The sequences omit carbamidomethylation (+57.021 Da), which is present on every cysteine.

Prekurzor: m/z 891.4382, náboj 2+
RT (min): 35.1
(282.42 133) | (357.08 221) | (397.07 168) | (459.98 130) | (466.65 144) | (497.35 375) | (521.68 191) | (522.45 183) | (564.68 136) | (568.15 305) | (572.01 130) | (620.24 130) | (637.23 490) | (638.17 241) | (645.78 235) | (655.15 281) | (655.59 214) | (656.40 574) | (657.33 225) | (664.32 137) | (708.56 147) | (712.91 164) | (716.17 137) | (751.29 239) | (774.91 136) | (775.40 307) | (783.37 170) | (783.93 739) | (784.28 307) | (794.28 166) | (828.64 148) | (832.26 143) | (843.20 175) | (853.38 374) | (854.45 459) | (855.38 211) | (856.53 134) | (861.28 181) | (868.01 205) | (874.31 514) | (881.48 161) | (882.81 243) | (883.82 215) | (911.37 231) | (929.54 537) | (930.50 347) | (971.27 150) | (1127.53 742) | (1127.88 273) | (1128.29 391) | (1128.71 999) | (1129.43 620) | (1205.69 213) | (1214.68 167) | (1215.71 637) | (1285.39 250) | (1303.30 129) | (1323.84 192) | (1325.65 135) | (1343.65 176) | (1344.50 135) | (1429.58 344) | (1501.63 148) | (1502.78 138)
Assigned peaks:
459.98 y4
832.26 y8
929.54 y9
1127.53 y11
1214.68 y12
1285.39 y13
1429.58 y15
497.35 b6
568.15 b7
655.15 b8
853.38 b10
783.37 b17^2+
911.37 y9-H2O
1325.65 y14-NH3
637.23 b8-H2O
638.17 b8-H2O isotope
930.50 y9 isotope
First choice: APIASGASPTPNGNSSRPT - 0.99
Modifications: none
Chemical formula: C73H120N24O28
Precursor error: -4.8 ppm
Share of listed intensity explained: 30%
Bonds covered: 8 of 18
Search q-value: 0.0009
Species: Prymnesium parvum
Precursor neutral mass: 1780.862 Da

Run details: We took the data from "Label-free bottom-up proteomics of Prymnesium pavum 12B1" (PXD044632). organism=Prymnesium parvum. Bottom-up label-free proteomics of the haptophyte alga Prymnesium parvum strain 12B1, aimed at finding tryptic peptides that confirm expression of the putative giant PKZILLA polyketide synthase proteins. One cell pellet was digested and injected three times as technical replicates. Proteins were cut into peptides with trypsin. Instrument used: Orbitrap Fusion. Fragmentation used: CID. The fragment scans are low resolution (about ±0.5 m/z).